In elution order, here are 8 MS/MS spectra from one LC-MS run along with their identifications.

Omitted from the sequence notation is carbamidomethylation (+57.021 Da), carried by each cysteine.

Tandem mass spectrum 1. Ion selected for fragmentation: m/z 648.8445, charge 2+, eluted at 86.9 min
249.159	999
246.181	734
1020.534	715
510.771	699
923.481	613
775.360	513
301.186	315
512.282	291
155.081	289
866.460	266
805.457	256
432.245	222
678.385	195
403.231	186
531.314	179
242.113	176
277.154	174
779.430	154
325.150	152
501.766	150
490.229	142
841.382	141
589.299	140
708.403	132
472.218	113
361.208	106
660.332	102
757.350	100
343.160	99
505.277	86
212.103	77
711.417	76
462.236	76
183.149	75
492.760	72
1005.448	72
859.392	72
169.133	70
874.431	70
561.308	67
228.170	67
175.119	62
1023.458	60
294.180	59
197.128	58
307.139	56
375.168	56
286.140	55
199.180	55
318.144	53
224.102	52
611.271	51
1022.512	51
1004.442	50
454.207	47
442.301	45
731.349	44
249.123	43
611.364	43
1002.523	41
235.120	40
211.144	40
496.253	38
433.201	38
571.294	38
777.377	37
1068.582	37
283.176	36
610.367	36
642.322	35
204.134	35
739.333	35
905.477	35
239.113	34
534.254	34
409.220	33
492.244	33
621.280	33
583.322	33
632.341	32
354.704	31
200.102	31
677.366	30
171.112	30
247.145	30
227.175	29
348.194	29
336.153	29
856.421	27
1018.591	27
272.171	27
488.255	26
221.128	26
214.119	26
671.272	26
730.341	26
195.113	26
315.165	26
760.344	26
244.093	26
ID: LYPGSTFVADVK, very high, 99%
Elemental formula: C61H93N13O18 | Calculated mass: 1295.6762 Da | Explained intensity: 57% | Bond coverage: 9 of 11
Assigned peaks: 155.081 [int PG] | 221.128 [int TF-CO] | 224.102 [int PGS-H2O] | 228.170 [y2-H2O] | 242.113 [int PGS] | 246.181 [y2] | 247.145 [int FV] | 249.123 [int TF] | 249.159 [a2] | 277.154 [b2] | 286.140 [int VAD] | 318.144 [int YPG] | 336.153 [int STF] | 343.160 [int PGST] | 348.194 [int TFV] | 361.208 [y3] | 432.245 [y4] | 490.229 [int PGSTF] | 501.766 [y10-H2O++] | 510.771 [y10++] | 531.314 [y5] | 589.299 [int PGSTFV] | 678.385 [y6] | 779.430 [y7] | 866.460 [y8] | 905.477 [y9-H2O] | 923.481 [y9] | 1002.523 [y10-H2O] | 1020.534 [y10]
Another precursor seems to contribute: AVTHSDFTYLPPVPNPGK (3+, m/z 647.33): 171.112 [b2] | 204.134 [y2] | 301.186 [y3] | 409.220 [b4] | 496.253 [b5] | 512.282 [y5] | 708.403 [y7] | 805.457 [y8] | 859.392 [b8]

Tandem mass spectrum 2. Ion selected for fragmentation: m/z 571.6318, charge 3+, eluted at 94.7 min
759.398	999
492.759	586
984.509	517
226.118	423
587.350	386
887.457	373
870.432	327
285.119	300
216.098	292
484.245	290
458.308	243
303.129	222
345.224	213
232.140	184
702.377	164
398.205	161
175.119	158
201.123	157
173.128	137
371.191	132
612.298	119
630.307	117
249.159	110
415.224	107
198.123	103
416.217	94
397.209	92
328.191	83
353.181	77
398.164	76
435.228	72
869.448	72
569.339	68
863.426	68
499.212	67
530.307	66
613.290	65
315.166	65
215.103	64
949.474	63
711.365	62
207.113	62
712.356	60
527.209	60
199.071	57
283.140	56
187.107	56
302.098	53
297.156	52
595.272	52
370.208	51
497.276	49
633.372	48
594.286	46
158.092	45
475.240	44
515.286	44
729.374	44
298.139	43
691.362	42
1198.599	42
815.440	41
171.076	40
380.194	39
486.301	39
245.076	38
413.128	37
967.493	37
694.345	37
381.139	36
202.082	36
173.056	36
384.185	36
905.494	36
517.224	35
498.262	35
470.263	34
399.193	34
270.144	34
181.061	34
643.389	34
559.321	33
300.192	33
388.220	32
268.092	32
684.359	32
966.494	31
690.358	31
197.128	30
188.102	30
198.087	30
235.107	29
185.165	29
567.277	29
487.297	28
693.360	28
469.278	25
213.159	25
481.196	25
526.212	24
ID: TNSIVDVPQGDELLGR, very high, 99%
Elemental formula: C72H121N21O27 | Calculated mass: 1711.8741 Da | Explained intensity: 79% | Bond coverage: 14 of 15
Assigned peaks: 158.092 [y1-NH3] | 173.056 [int GD] | 173.128 [int SI-CO] | 175.119 [y1] | 185.165 [int IV-CO] | 187.107 [int VD-CO] | 188.102 [a2] | 197.128 [int VP] | 198.087 [b2-H2O] | 198.123 [int PQ-CO] | 199.071 [b2-NH3] | 201.123 [int SI] | 202.082 [int NS] | 213.159 [int IV] | 215.103 [int VD] | 216.098 [b2] | 226.118 [int PQ] | 232.140 [y2] | 245.076 [int DE] | 283.140 [int PQG] | 285.119 [b3-H2O] | 297.156 [int NSI-H2O] | 300.192 [int SIV] | 302.098 [int GDE] | 303.129 [b3] | 315.166 [int NSI] | 345.224 [y3] | 388.220 [a4] | 398.164 [int PQGD] | 398.205 [b4-H2O] | 416.217 [b4] | 435.228 [y8-H2O++] | 458.308 [y4] | 484.245 [y9-NH3++] | 492.759 [y9++] | 497.276 [b5-H2O] | 515.286 [b5] | 527.209 [int PQGDE] | 569.339 [y5-H2O] | 587.350 [y5] | 612.298 [b6-H2O] | 630.307 [b6] | 684.359 [y6-H2O] | 702.377 [y6] | 711.365 [b7-H2O] | 712.356 [b7-NH3] | 729.374 [b7] | 759.398 [y7] | 869.448 [y8-H2O] | 870.432 [y8-NH3] | 887.457 [y8] | 966.494 [y9-H2O] | 967.493 [y9-H2O M+1] | 984.509 [y9] | 1198.599 [y11]

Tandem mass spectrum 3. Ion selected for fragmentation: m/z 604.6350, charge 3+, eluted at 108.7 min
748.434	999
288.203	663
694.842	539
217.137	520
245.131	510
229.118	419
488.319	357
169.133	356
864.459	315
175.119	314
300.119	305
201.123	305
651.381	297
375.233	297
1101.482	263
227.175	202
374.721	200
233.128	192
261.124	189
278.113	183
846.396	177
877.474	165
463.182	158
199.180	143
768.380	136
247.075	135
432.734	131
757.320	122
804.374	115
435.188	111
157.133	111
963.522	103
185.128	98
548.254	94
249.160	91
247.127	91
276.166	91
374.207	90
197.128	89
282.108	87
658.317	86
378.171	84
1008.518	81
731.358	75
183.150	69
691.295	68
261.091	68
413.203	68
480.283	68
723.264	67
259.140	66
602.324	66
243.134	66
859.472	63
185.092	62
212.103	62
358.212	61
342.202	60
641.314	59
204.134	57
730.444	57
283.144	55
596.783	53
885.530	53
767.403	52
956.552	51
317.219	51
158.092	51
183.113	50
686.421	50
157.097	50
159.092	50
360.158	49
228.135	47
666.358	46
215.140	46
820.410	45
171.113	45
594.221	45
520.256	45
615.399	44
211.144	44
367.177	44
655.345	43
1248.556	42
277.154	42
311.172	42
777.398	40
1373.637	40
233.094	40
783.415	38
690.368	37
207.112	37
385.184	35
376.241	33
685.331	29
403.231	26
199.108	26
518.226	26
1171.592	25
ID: VELPSDYMEPYIVTR, very high, 99%
Elemental formula: C82H126N18O26S | Calculated mass: 1810.8811 Da | Explained intensity: 38% | Bond coverage: 12 of 14
Assigned peaks: 158.092 [y1-NH3] | 175.119 [y1] | 201.123 [a2] | 229.118 [b2] | 259.140 [y2-NH3] | 276.166 [y2] | 282.108 [int PSD-H2O] | 300.119 [int PSD] | 342.202 [b3] | 358.212 [y3-NH3] | 374.207 [int PYI] | 374.721 [y6++] | 375.233 [y3] | 413.203 [int LPSD] | 463.182 [int PSDY] | 488.319 [y4] | 594.221 [int PSDYM] | 641.314 [b6] | 651.381 [y5] | 723.264 [int PSDYME] | 748.434 [y6] | 804.374 [b7] | 859.472 [y7-H2O] | 877.474 [y7] | 1008.518 [y8] | 1373.637 [y11]

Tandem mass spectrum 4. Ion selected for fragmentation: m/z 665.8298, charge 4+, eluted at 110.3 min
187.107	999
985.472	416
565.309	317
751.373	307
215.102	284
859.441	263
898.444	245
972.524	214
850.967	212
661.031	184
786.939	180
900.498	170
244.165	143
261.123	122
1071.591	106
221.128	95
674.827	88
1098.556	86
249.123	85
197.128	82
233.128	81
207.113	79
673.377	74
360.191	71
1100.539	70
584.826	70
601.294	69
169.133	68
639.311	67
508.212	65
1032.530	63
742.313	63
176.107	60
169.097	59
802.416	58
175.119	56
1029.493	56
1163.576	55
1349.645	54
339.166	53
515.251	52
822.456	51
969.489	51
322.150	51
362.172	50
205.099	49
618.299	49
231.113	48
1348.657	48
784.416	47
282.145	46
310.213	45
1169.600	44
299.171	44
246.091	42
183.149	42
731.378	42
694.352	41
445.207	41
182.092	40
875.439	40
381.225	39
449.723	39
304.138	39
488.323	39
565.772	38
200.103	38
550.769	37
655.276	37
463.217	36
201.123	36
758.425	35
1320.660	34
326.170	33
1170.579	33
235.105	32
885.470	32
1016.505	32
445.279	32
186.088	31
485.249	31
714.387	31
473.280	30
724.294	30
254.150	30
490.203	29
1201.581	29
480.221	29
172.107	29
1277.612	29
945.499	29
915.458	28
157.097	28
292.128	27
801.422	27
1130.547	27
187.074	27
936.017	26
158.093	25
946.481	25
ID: DVFTMGARPIASMNALSFGEPSHPK, very high, 99%
Elemental formula: C117H182N32O35S2 | Calculated mass: 2659.2887 Da | Explained intensity: 41% | Bond coverage: 12 of 24
Assigned peaks: 187.107 [a2] | 215.102 [b2] | 244.165 [y2] | 292.128 [int SFG] | 299.171 [int NAL] | 304.138 [int PSH-H2O] | 322.150 [int PSH] | 339.166 [y6-NH3++] | 362.172 [b3] | 381.225 [y3] | 445.207 [b4-H2O] | 449.723 [y8++] | 463.217 [b4] | 565.309 [y5] | 694.352 [y6] | 751.373 [y7] | 898.444 [y8] | 985.472 [y9] | 1098.556 [y10] | 1169.600 [y11]

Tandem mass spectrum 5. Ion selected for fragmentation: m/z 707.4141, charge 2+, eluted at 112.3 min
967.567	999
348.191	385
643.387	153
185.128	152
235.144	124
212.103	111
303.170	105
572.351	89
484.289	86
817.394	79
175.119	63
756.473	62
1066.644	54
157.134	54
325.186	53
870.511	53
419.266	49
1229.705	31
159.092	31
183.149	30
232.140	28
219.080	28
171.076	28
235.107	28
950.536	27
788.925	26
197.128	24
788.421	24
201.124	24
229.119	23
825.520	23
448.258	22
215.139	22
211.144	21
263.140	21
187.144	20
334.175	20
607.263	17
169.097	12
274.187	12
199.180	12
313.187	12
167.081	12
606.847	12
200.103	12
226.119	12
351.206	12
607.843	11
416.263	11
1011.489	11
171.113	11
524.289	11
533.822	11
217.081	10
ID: LAYVPNIAGALVGR, very high, 99%
Elemental formula: C65H108N18O17 | Calculated mass: 1412.8140 Da | Explained intensity: 79% | Bond coverage: 9 of 13
Assigned peaks: 157.134 [a2] | 175.119 [y1] | 185.128 [b2] | 197.128 [int VP] | 200.103 [int AGA] | 212.103 [int PN] | 232.140 [y2] | 235.107 [int AY] | 235.144 [int YV-CO] | 263.140 [int YV] | 313.187 [int IAGA] | 325.186 [int PNI] | 334.175 [int AYV] | 348.191 [b3] | 484.289 [y10++] | 533.822 [y11++] | 572.351 [y6] | 643.387 [y7] | 756.473 [y8] | 870.511 [y9] | 950.536 [y10-NH3] | 967.567 [y10] | 1066.644 [y11] | 1229.705 [y12]

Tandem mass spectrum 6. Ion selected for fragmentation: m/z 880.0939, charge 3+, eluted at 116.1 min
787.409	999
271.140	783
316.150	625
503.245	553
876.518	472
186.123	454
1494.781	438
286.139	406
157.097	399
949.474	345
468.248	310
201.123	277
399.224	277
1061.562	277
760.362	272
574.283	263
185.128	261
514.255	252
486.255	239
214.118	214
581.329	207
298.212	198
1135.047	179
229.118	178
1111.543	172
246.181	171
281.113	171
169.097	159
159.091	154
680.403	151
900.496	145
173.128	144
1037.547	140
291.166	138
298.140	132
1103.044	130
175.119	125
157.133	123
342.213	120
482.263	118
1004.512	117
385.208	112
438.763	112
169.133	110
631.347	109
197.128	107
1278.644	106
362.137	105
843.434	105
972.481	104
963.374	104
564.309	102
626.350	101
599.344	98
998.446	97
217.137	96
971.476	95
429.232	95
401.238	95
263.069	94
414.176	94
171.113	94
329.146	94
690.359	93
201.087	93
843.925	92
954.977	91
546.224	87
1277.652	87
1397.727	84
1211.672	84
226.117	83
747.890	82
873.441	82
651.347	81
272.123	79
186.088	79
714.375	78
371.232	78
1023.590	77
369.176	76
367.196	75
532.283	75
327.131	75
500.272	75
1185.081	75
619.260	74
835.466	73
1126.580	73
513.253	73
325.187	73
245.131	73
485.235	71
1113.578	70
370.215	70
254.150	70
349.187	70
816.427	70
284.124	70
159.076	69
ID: GVNVDM(ox)VFEHPGESTFPVSTFVVK, high, 90%
Elemental formula: C120H180N28O37S | Calculated mass: 2637.2785 Da | Explained intensity: 25% | Bond coverage: 13 of 23
Assigned peaks: 157.097 [b2] | 173.128 [y3++] | 246.181 [y2] | 271.140 [b3] | 284.124 [int PGE] | 329.146 [int NVD] | 362.137 [int VDM(ox)] | 385.208 [int PVST] | 414.176 [int FEH] | 438.763 [y8++] | 485.235 [b5] | 631.347 [int PVSTFV] | 680.403 [y6] | 690.359 [y13-H2O++] | 747.890 [y14++] | 816.427 [y15++] | 876.518 [y8] | 1023.590 [y9] | 1103.044 [y20-CH4SO++] | 1135.047 [y20++] | 1211.672 [y11] | 1397.727 [y13] | 1494.781 [y14]

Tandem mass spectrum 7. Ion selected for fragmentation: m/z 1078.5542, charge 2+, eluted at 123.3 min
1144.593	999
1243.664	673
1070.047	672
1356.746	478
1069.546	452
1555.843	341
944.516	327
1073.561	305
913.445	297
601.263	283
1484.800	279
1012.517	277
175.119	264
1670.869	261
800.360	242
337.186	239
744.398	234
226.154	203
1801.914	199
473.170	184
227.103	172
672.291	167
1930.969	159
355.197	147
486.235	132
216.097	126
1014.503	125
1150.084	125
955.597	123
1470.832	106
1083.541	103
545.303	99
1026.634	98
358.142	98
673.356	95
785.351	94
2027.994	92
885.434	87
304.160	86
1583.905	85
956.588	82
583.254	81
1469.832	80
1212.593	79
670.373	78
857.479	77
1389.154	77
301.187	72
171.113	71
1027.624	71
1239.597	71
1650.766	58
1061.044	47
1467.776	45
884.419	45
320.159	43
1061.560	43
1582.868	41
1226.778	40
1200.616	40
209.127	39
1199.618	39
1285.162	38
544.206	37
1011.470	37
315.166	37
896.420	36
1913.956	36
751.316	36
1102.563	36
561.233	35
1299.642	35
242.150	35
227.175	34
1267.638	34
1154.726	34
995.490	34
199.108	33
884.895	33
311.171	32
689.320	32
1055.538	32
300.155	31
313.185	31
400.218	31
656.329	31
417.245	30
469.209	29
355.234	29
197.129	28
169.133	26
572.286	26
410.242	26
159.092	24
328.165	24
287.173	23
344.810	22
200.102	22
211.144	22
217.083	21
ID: KPEMDAQLVAESIAQQLER, very high, 99%
Elemental formula: C91H154N26O32S | Calculated mass: 2155.0943 Da | Explained intensity: 80% | Bond coverage: 18 of 18
Assigned peaks: 171.113 [int VA] | 175.119 [y1] | 199.108 [int PE-CO] | 200.102 [int AQ] | 209.127 [b2-NH3] | 217.083 [int ES] | 226.154 [b2] | 227.103 [int PE] | 242.150 [int QL] | 300.155 [int VAE] | 304.160 [y2] | 313.185 [int AQL] | 337.186 [b3-H2O] | 355.197 [b3] | 358.142 [int PEM] | 400.218 [y3-NH3] | 417.245 [y3] | 469.209 [b4-NH3] | 473.170 [int PEMD] | 486.235 [b4] | 544.206 [int PEMDA] | 545.303 [y4] | 583.254 [b5-H2O] | 601.263 [b5] | 656.329 [y5-NH3] | 670.373 [y12-NH3++] | 672.291 [b6] | 673.356 [y5] | 744.398 [y6] | 800.360 [b7] | 857.479 [y7] | 896.420 [b8-NH3] | 913.445 [b8] | 944.516 [y8] | 995.490 [b9-NH3] | 1012.517 [b9] | 1014.503 [y18++] | 1055.538 [y9-H2O] | 1069.546 [precursor-H2O++] | 1070.047 [precursor-NH3++] | 1073.561 [y9] | 1083.541 [b10] | 1144.593 [y10] | 1212.593 [b11] | 1243.664 [y11] | 1299.642 [b12] | 1356.746 [y12] | 1467.776 [y13-NH3] | 1484.800 [y13] | 1555.843 [y14] | 1670.869 [y15] | 1801.914 [y16] | 1930.969 [y17] | 2027.994 [y18]

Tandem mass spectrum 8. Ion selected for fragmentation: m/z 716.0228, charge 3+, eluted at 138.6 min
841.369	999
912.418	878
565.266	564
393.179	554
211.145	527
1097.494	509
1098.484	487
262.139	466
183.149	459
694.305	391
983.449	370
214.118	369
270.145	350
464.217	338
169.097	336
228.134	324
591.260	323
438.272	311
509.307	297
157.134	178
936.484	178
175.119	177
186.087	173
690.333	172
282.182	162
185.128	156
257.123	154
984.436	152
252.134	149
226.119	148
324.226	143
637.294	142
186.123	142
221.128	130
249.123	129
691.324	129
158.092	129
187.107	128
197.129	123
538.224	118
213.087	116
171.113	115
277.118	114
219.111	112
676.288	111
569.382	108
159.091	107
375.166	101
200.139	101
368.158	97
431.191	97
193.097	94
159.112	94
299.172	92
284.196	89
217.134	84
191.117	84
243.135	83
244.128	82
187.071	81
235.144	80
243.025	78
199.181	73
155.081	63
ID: VSTFGYAPLINAAFETAMDK, very high, 99%
Elemental formula: C98H148N22O30S | Calculated mass: 2145.0452 Da | Explained intensity: 71% | Bond coverage: 11 of 19
Assigned peaks: 158.092 [int NA-CO] | 159.112 [a2] | 169.097 [b2-H2O] | 183.149 [int PL-CO] | 186.087 [int NA] | 187.107 [b2] | 191.117 [int AF-CO] | 200.139 [int IN-CO] | 211.145 [int PL] | 219.111 [int AF] | 221.128 [int TF-CO] | 228.134 [int IN] | 244.128 [y2-H2O] | 249.123 [int TF] | 257.123 [int NAA] | 262.139 [y2] | 270.145 [b3-H2O] | 277.118 [int FE] | 282.182 [int APL] | 299.172 [int INA] | 324.226 [int PLI] | 368.158 [int FGY] | 375.166 [y3-H2O] | 393.179 [y3] | 438.272 [int PLIN] | 464.217 [y4] | 509.307 [int PLINA] | 565.266 [y5] | 637.294 [b6-H2O] | 676.288 [y6-H2O] | 694.305 [y6] | 841.369 [y7] | 912.418 [y8] | 936.484 [b9] | 983.449 [y9] | 1097.494 [y10]

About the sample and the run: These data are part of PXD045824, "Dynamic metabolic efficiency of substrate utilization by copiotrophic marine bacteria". Species listed for the study: Alteromonas macleodii and Ruegeria pomeroyi DSS-3. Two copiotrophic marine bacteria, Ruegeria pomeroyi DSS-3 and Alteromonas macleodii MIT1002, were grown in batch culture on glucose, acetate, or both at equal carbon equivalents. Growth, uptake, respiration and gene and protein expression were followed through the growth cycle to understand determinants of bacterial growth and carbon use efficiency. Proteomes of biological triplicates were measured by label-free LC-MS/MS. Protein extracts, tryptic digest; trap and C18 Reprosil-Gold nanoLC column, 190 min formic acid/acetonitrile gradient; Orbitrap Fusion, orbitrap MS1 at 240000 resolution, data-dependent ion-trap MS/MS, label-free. Sample conditions: strain: DSS-3; material: cells; medium: acetate. Peptides were generated by digestion with trypsin. MS instrument: Orbitrap Fusion.